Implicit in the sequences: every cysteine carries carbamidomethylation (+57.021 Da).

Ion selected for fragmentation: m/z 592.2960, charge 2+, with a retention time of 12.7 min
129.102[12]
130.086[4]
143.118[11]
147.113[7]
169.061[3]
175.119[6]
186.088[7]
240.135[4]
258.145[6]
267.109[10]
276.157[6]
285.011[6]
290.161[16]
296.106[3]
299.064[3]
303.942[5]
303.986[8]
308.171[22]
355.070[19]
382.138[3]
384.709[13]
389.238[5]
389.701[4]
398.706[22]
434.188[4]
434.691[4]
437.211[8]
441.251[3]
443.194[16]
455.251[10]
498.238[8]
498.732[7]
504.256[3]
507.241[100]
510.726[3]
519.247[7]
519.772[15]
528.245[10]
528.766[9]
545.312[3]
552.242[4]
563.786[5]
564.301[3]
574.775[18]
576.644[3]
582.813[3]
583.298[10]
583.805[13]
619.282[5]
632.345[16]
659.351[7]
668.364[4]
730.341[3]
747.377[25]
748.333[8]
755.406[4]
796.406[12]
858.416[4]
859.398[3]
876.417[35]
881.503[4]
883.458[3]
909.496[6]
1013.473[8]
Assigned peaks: 129.102 y1-H2O, 130.086 y1-NH3, 143.118 a2, 147.113 y1, 267.109 internal HE, 290.161 b3-H2O, 308.171 b3, 382.138 internal HED, 437.211 b4, 498.238 y8-H2O++, 498.732 y8-NH3++, 507.241 y8++, 510.726 b9-NH3++, 519.247 b9++, 545.312 y4, 552.242 b5, 563.786 y9++, 583.298 precursor-H2O++, 583.805 precursor-H2O++ isotope, 632.345 y5, 730.341 y6-NH3, 747.377 y6, 858.416 y7-H2O, 859.398 y7-NH3, 876.417 y7, 1013.473 y8
Peptide candidates:
* GIHEDSQNRK	0.99
Modified residues: none | Chemical formula: C47H78N18O18 | Theoretical neutral mass: 1182.5741 Da | Precursor error: +2.8 ppm | Intensity explained: 56% | Bonds covered: 7 of 9 | Protein: Heat shock protein HSP 90-alpha (HSP90AA1, P07900) | Taxon: Homo sapiens | Precursor neutral mass: 1182.577 Da | Residues whose order the peaks leave open: Q7-R9

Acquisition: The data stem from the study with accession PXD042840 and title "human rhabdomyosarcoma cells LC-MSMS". The analysed material came from Homo sapiens. Sample conditions: run type: blank. Enzymatic digestion was performed using trypsin. MS/MS on Q Exactive HF, fragmentation by HCD.